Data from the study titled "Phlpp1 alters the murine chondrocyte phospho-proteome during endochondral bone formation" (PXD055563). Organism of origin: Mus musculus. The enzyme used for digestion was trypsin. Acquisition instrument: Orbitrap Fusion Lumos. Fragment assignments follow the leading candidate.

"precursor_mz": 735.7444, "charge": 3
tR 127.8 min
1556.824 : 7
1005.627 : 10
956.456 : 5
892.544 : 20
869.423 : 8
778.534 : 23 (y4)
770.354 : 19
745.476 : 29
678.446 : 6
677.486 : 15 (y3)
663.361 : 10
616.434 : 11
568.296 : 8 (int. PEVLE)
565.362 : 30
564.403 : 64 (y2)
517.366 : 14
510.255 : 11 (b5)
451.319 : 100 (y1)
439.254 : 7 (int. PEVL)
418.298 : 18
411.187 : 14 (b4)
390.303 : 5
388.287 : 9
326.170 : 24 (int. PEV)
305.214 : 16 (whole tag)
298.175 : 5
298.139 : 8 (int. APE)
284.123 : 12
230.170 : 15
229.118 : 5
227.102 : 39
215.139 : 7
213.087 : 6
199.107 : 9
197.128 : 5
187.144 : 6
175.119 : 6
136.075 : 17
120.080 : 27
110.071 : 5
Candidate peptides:
1. [Acetyl]-AAPEVLESDVSSSITLLK[TMTpro]: 90%
Mods: acetylation on the N-terminus and a TMTpro tag on K18
Elemental formula: C91[13C]7H166N20[15N]2O34
Calculated monoisotopic mass: 2204.2112 Da
Precursor mass error: +0.1 ppm
Matched intensity: 44%
From protein: Neuroguidin (Ngdn, Q9DB96)
Protein's organism: Mus musculus